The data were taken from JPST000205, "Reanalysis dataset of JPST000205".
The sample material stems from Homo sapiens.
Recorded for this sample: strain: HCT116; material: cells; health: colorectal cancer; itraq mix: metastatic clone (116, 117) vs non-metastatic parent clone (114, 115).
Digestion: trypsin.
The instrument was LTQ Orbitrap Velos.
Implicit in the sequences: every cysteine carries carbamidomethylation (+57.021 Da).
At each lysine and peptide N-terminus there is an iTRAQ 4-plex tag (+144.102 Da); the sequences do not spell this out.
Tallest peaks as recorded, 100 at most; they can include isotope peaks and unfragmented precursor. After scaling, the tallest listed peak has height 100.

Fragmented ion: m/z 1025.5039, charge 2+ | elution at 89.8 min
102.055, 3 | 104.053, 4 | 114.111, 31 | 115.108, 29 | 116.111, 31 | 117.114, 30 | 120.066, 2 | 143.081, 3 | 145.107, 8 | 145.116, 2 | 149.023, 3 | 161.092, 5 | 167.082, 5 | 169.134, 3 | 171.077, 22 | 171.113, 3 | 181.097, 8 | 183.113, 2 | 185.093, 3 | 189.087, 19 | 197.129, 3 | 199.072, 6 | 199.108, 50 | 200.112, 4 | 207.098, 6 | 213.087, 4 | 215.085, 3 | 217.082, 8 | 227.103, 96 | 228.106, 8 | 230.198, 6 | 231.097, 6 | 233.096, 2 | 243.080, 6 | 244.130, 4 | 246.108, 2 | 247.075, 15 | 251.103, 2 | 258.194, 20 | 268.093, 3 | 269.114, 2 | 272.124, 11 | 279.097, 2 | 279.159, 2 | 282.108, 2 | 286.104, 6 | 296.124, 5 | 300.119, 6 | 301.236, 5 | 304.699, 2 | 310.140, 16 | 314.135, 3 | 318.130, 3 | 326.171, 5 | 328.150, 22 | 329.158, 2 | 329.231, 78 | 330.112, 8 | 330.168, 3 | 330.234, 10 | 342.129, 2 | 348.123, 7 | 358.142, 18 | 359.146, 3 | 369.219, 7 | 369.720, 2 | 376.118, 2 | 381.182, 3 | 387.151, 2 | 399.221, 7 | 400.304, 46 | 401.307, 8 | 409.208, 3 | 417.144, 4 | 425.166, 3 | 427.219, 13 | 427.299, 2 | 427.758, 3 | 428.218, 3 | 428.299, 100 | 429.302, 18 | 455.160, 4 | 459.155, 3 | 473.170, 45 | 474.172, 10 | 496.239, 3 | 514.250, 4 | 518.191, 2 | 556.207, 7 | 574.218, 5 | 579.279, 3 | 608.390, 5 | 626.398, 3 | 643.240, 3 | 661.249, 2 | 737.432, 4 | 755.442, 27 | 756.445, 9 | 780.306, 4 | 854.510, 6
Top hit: LAVPTEVSTEVPEMDTST
How sure: almost certain, 99%
PTMs: only the fixed ones
Molecular formula: C84[13C]3H144N19[15N]O34S
Calculated mass: 2048.9946 Da
Mass error: -0.6 ppm
Share of listed intensity explained: 63%
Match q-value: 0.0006
Source protein: Zinc finger protein 593 (ZNF593, O00488)
Assignments: y1-H2O (102.055), immonium M (104.053), reporter ion (114.111), reporter ion (115.108), reporter ion (116.111), reporter ion (117.114), y1 (120.066), y2-H2O (189.087), y2 (207.098), a1 (230.198), b1 (258.194), int STE-H2O (300.119), a2 (301.236), int PTE-H2O (310.140), int STE (318.130), int EVP (326.171), int PTE (328.150), b2 (329.231), int MDT-H2O (330.112), int TEV (330.168), b2 iso1 (330.234), int MDT (348.123), int PEM (358.142), int PEM iso1 (359.146), int EMD (376.118), a3 (400.304), a3 iso1 (401.307), int VPTE (427.219), b3 (428.299), b3 iso1 (429.302), int PEMD (473.170), int PEMD iso1 (474.172), int PTEVS (514.250), int PEMDT (574.218), b5-H2O (608.390), b5 (626.398), int PEMDTS (661.249), b6-H2O (737.432), b6 (755.442), b6 iso1 (756.445), y7 (780.306), b7 (854.510)